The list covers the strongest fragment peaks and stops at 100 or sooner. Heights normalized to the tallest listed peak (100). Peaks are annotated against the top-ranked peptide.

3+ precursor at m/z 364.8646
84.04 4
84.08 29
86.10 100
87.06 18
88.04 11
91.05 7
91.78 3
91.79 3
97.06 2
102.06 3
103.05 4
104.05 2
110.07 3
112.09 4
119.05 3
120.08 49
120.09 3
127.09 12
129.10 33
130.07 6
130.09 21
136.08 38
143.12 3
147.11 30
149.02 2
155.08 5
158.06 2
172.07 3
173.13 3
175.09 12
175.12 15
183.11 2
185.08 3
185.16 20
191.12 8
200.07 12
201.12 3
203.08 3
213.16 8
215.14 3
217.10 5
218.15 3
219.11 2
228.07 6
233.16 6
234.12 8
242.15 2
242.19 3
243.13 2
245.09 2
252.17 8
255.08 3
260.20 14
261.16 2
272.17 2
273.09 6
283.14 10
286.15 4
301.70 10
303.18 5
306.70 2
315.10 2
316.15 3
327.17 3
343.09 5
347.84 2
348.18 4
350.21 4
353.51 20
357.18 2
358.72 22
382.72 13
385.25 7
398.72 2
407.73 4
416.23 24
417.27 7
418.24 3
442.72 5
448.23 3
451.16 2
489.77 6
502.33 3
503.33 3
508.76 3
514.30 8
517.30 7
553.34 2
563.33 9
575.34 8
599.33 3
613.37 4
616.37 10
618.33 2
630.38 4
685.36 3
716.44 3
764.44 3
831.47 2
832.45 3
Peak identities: {"147.11": "y(1)", "260.20": "y(2)", "503.33": "y(4)", "252.17": "y(4)^2", "301.70": "y(5)^2", "716.44": "y(6)", "358.72": "y(6)^2", "831.47": "y(7)", "416.23": "y(7)^2", "489.77": "y(8)^2", "129.10": "y(1)-H2O", "130.09": "y(1)-NH3", "242.19": "y(2)-H2O", "350.21": "y(6)-NH3^2", "407.73": "y(7)-NH3^2", "245.09": "b(2)-NH3", "87.06": "a(1)", "234.12": "a(2)", "173.13": "int(SL-CO)", "183.11": "int(SL-H2O)", "201.12": "int(SL)", "84.08": "immonium K-NH3", "86.10": "immonium L/I", "88.04": "immonium D", "112.09": "immonium R-NH3", "120.08": "immonium F"}
Call: NFDNVRSLK
Assignment confidence: 99%
Precursor error: -0.4 ppm
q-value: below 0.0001
Species: Mus musculus

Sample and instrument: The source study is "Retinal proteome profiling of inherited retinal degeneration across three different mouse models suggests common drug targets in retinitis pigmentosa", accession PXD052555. The sample was taken from Mus musculus. The sample: material: retina; genotype: Pde6b rd10 homozygous; health: retinitis pigmentosa model; time: postnatal day 38; setting: dark rearing to postnatal day 28, then cyclic light rearing for 9 days; sex: male. Peptides were generated by digestion with trypsin. Which instrument and fragmentation? Q Exactive and HCD.